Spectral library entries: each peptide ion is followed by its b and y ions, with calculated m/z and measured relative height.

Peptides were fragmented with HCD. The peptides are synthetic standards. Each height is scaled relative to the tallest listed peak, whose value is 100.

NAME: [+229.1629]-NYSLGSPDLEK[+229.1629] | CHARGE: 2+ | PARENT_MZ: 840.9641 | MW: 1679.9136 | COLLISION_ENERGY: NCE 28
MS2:
344.213 54.98 (b1)
376.276 74.02 (y1)
415.745 1.00 (y5^2)
505.318 22.00 (y2)
507.276 46.00 (b2)
594.308 48.00 (b3)
618.402 100.00 (y3)
707.393 47.00 (b4)
733.429 3.00 (y4)
764.414 30.00 (b5)
830.482 83.98 (y5)
851.446 60.99 (b6)
917.514 16.00 (y6)
974.536 41.99 (y7)
1063.526 47.00 (b8)
1087.620 15.00 (y8)
1174.652 18.01 (y9)
1176.610 6.00 (b9)
1305.652 12.00 (b10)
1337.715 9.00 (y10)

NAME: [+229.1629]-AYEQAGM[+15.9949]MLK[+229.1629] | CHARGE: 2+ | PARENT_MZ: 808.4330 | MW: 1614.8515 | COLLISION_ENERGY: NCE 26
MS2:
301.207 66.99 (b1)
376.276 100.00 (y1)
464.271 49.49 (b2)
489.360 35.06 (y2)
593.313 73.19 (b3)
620.400 25.78 (y3)
721.372 58.74 (b4)
767.436 36.08 (y4)
792.409 70.12 (b5)
824.457 32.98 (y5)
849.430 16.49 (b6)
895.494 30.93 (y6)
996.466 18.55 (b7)
1023.553 30.93 (y7)
1127.506 21.66 (b8)
1152.595 16.49 (y8)
1240.590 22.68 (b9)
1315.659 24.74 (y9)

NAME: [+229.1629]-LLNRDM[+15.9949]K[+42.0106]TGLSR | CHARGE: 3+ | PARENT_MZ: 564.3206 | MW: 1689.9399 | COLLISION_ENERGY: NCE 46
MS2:
175.119 100.00 (y1)
262.151 20.00 (y2)
343.254 72.02 (b1)
363.745 16.00 (b4^2)
375.235 8.00 (y3)
421.258 35.01 (b5^2)
432.257 91.02 (y4)
456.338 50.98 (b2)
533.304 49.00 (y5)
570.381 27.00 (b3)
703.410 25.00 (y6)

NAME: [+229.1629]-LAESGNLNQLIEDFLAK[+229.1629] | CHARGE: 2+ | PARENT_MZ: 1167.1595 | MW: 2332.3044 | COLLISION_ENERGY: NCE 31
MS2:
343.254 54.98 (b1)
376.276 93.99 (y1)
414.291 31.01 (b2)
447.313 64.01 (y2)
543.334 68.02 (b3)
560.397 35.01 (y3)
630.366 30.00 (b4)
687.387 16.00 (b5)
707.465 100.00 (y4)
801.430 37.99 (b6)
822.492 35.01 (y5)
914.514 36.01 (b7)
951.535 50.00 (y6)
1028.557 32.01 (b8)
1064.619 29.00 (y7)
1156.616 39.99 (b9)
1177.703 34.01 (y8)
1269.700 35.01 (b10)
1305.762 17.00 (y9)
1382.784 32.01 (b11)
1419.804 27.00 (y10)
1511.827 15.00 (b12)
1532.889 12.00 (y11)
1626.854 37.01 (b13)
1703.953 8.00 (y13)
1773.922 8.00 (b14)
1790.985 13.00 (y14)

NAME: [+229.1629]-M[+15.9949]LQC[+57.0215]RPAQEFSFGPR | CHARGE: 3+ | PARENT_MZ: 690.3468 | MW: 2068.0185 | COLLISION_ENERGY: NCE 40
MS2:
175.119 28.00 (y1)
272.172 10.00 (y2)
329.193 14.00 (y3)
377.206 7.00 (b1)
467.744 1.00 (b5^2)
476.262 12.00 (y4)
490.290 5.00 (b2)
551.789 1.00 (b7^2)
563.294 13.00 (y5)
568.280 4.00 (y10^2)
615.818 2.00 (b8^2)
618.348 6.00 (b3)
646.331 13.00 (y11^2)
680.339 4.00 (b9^2)
710.362 35.01 (y6)
726.346 7.00 (y12^2)
778.379 1.00 (b4)
790.375 12.00 (y13^2)
797.389 4.00 (b11^2)
839.405 26.00 (y7)
846.917 18.01 (y14^2)
967.463 21.00 (y8)
1038.500 21.00 (y9)
1135.553 100.00 (y10)